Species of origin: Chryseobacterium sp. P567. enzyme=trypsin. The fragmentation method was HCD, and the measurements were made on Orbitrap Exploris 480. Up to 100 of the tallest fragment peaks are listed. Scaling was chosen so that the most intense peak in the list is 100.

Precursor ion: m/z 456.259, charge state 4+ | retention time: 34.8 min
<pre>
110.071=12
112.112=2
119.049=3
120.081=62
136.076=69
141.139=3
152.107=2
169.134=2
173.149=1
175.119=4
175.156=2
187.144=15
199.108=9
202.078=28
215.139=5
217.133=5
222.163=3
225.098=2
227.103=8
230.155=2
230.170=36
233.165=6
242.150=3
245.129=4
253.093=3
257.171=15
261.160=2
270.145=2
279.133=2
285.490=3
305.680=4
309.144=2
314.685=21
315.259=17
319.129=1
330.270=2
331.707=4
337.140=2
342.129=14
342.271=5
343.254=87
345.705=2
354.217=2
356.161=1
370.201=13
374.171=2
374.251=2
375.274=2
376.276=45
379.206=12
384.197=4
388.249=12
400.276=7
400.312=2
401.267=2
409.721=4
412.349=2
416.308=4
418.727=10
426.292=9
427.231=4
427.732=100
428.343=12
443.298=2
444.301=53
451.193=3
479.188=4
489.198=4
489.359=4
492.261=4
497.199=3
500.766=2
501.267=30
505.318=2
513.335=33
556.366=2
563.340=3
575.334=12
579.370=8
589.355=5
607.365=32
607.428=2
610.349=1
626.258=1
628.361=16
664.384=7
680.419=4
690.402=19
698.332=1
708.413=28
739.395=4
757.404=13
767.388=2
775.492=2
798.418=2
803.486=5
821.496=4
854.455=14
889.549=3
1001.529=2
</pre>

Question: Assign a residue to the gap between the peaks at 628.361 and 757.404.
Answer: The step is 129.043; glutamate (E) has residue mass 129.043 and matches it.

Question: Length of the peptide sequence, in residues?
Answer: A total of 11 residues.

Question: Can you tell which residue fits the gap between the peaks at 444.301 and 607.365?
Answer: Delta = 163.064; match: tyrosine (Y) (residue mass 163.063).

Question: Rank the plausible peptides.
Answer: (tmt)-LTYTIFPEDHK(tmt), near certain

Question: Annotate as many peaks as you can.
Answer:
| m/z | ion |
|---|---|
| 376.28 | y(1) |
| 513.34 | y(2) |
| 257.17 | y(2)²⁺ |
| 628.36 | y(3) |
| 314.69 | y(3)²⁺ |
| 757.40 | y(4) |
| 379.21 | y(4)²⁺ |
| 854.46 | y(5) |
| 427.73 | y(5)²⁺ |
| 285.49 | y(5)³⁺ |
| 1001.53 | y(6) |
| 501.27 | y(6)²⁺ |
| 343.25 | b(1) |
| 444.30 | b(2) |
| 607.37 | b(3) |
| 708.41 | b(4) |
| 821.50 | b(5) |
| 610.35 | y(3)-H2O |
| 305.68 | y(3)-H2O²⁺ |
| 739.40 | y(4)-H2O |
| 370.20 | y(4)-H2O²⁺ |
| 418.73 | y(5)-H2O²⁺ |
| 492.26 | y(6)-H2O²⁺ |
| 426.29 | b(2)-H2O |
| 589.36 | b(3)-H2O |
| 690.40 | b(4)-H2O |
| 803.49 | b(5)-H2O |
| 315.26 | a(1) |
| 416.31 | a(2) |
| 579.37 | a(3) |
| 680.42 | a(4) |
| 187.14 | internal TI-CO |
| 199.11 | internal PE-CO |
| 215.14 | internal TI |
| 217.13 | internal FP-CO |
| 225.10 | internal DH-CO |
| 227.10 | internal PE |
| 233.17 | internal IF-CO |
| 245.13 | internal FP |
| 253.09 | internal DH |
| 261.16 | internal IF |
| 342.13 | internal PED |
| 356.16 | internal FPE-H2O |
| 374.17 | internal FPE |
| 479.19 | internal PEDH |
| 489.20 | internal FPED |
| 110.07 | immonium H |
| 120.08 | immonium F |
| 136.08 | immonium Y |
| 230.17 | intact tag |